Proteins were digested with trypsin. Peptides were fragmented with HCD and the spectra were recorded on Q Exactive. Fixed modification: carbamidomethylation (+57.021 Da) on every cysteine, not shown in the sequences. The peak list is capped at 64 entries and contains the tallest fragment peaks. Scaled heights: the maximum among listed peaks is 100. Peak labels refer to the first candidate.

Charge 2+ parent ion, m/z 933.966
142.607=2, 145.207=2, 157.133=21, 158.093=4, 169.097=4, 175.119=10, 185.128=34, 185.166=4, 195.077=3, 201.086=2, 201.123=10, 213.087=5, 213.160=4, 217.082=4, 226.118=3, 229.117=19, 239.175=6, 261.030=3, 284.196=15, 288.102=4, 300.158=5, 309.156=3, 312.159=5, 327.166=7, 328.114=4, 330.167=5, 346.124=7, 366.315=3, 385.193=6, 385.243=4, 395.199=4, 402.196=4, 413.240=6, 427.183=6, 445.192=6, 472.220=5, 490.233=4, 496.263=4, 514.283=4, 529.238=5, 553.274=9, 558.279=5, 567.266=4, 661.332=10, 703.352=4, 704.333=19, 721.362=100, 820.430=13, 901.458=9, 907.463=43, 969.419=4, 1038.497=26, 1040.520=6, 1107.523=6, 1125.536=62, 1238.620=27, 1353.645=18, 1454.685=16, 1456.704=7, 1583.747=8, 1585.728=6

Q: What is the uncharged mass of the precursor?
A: Evaluating 2 × (m/z − 1.00728) gives 1865.917 Da.

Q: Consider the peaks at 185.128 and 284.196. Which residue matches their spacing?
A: The difference is 99.068, which corresponds to valine (V), residue mass 99.068.

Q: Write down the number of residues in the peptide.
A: Residues: 18.

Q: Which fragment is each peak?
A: 175.119 y1, 395.199 y3, 553.274 y5, 721.362 y7, 820.430 y8, 907.463 y9, 1038.497 y10, 1125.536 y11, 1238.620 y12, 1353.645 y13, 1454.685 y14, 1583.747 y15, 185.128 b2, 284.196 b3, 413.240 b4, 514.283 b5, 158.093 y1-NH3, 703.352 y7-H2O, 704.333 y7-NH3, 1107.523 y11-H2O, 157.133 a2, 385.243 a4, 169.097 int. PA, 185.166 int. LV-CO, 201.123 int. IS, 213.160 int. LV, 217.082 int. TD, 226.118 int. PAG, 229.117 int. VE, 327.166 int. PAGT, 328.114 int. ETD-H2O, 330.167 int. VET, 346.124 int. ETD, 445.192 int. VETD, 490.233 int. PAGTY

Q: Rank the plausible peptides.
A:
1. ALVETDISMSVPAGTYGR - very high, 99%